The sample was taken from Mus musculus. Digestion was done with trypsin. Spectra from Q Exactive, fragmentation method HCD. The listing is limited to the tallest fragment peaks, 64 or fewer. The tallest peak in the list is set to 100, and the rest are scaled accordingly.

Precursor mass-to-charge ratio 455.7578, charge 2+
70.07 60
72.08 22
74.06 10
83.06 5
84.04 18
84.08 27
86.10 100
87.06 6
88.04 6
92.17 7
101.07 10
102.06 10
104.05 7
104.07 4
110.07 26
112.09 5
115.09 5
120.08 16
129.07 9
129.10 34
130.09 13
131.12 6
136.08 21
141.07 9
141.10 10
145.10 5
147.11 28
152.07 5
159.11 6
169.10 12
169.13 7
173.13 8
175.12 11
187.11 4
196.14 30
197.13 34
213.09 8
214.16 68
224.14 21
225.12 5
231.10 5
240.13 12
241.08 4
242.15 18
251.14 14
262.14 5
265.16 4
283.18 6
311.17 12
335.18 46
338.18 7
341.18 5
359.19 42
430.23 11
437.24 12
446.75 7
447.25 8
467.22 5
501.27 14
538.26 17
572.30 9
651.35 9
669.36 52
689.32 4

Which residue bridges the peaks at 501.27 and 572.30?
The spacing comes out at 71.03. That corresponds to alanine (A), residue mass 71.04.

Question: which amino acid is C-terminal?
K, lysine.

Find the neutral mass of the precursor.
Mass (neutral) 909.501 Da, computed as (m/z − 1.00728) × 2.

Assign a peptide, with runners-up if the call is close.
QLPAAAPDK
Confidence: 0.99

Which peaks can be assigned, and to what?
70.07 Imm-P | 84.04 Imm-Q-17 | 84.08 Imm-K-17 | 86.10 Imm-L/I | 88.04 Imm-D | 101.07 a1 | 129.10 y1-18 | 130.09 y1-17 | 141.10 int. PA-28 | 147.11 y1 | 169.10 int. PA | 213.09 int. PD | 214.16 a2 | 224.14 b2-18 | 225.12 b2-17 | 240.13 int. PAA | 242.15 b2 | 251.14 y5^2 | 262.14 y2 | 311.17 int. PAAA | 335.18 y7^2 | 341.18 y3-18 | 359.19 y3 | 430.23 y4 | 446.75 precursor-18^2 | 447.25 precursor-17^2 | 501.27 y5 | 572.30 y6 | 651.35 y7-18 | 669.36 y7

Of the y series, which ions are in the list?
y1, y2, y3, y4, y5, y6 and y7.

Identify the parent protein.
cAMP-regulated phosphoprotein 19 (Arpp19, P56212), residues 76 to 84.